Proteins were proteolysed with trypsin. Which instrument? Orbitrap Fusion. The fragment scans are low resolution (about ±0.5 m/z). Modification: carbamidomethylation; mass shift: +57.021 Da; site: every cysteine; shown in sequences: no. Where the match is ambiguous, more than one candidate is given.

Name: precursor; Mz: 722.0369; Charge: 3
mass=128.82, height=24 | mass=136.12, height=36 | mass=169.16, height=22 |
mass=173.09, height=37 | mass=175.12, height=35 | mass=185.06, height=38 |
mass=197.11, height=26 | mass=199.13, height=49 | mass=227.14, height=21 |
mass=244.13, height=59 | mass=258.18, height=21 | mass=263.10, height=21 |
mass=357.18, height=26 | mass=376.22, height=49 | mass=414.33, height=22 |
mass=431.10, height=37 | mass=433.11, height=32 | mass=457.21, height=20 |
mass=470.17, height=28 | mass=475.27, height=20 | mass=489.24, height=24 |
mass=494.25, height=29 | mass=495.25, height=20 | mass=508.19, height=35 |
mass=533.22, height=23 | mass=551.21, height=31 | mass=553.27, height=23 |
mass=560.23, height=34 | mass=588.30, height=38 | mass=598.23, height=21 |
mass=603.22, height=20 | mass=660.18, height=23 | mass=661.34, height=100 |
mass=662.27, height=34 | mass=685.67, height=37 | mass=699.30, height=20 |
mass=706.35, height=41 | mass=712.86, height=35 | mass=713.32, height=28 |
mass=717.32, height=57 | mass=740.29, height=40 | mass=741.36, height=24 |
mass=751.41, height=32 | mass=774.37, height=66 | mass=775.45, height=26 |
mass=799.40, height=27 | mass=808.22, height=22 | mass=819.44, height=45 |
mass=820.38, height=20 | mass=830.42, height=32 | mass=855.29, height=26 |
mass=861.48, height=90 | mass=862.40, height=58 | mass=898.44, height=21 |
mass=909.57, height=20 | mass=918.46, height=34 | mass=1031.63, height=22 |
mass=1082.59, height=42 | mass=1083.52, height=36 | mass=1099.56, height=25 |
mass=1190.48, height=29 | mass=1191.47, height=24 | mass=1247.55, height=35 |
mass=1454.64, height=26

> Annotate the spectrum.
376.22 = y3, 475.27 = y4, 661.34 = y6, 774.37 = y7, 861.48 = y8, 1031.63 = y10, 1247.55 = y12, 489.24 = b5, 588.30 = b6, 717.32 = b7, 830.42 = b8, 1190.48 = b12, 258.18 = y2-NH3, 457.21 = y4-H2O, 199.13 = b2-NH3, 699.30 = b7-H2O, 662.27 = y6 13C, 775.45 = y7 13C, 862.40 = y8 13C, 1191.47 = b12 13C

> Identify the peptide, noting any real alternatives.
1) KSSDAVEISTDGLSIGEVTQK (prob. 99%)

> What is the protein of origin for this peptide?
Bifunctional pantoate ligase/cytidylate kinase (panC/cmk, Q110U9), residues 489 to 509.